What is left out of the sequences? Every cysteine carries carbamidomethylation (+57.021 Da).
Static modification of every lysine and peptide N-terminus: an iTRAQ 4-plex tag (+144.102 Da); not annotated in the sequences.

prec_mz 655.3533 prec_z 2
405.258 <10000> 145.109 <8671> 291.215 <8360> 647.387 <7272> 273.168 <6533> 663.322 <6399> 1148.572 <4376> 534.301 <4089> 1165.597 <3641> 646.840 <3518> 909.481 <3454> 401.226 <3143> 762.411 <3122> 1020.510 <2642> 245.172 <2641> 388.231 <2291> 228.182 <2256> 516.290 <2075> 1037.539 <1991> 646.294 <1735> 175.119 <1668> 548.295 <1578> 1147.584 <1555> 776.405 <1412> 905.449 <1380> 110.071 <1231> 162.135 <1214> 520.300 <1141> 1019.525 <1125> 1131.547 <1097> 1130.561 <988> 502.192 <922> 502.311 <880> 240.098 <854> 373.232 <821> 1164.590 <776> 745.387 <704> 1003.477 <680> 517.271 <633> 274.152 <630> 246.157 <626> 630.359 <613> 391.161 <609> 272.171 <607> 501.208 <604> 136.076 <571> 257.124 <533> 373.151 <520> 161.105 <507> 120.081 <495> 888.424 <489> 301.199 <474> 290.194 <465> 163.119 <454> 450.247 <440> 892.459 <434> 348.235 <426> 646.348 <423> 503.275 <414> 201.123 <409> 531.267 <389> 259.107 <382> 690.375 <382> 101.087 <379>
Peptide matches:
1. QQFDLENK - firm, 99%
Calculated mass: 1308.6918 Da | Error: +0.2 ppm | Explained intensity: 74% | Bonds covered: 7 of 7 | Protein: Phosphoglucomutase-1 (Pgm1, Q9D0F9) | Residues: 173-180 | Observed mass: 1308.692 Da
Fragment matches: 120.081 [imm(F)]; 145.109 [tag ion]; 245.172 [a1]; 273.168 [b1]; 291.215 [y1]; 373.232 [a2]; 388.231 [y2-NH3]; 391.161 [int. QFD]; 401.226 [b2]; 405.258 [y2]; 516.290 [y3-H2O]; 517.271 [y3-NH3]; 520.300 [a3]; 531.267 [b3-NH3]; 534.301 [y3]; 548.295 [b3]; 630.359 [y4-NH3]; 646.294 [b4-NH3]; 646.348 [parent-H2O(2+)]; 646.840 [parent-NH3(2+)]; 647.387 [y4]; 663.322 [b4]; 745.387 [y5-NH3]; 762.411 [y5]; 776.405 [b5]; 888.424 [b6-NH3]; 892.459 [y6-NH3]; 905.449 [b6]; 909.481 [y6]; 1019.525 [y7-H2O]; 1020.510 [y7-NH3]; 1037.539 [y7]

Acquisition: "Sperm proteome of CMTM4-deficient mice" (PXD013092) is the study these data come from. The sample material stems from Mus musculus. Conditions of this sample: material: sperm; itraq mix: Cmtm4 knockout and wild type. Protease used: trypsin. Source instrument: Q Exactive.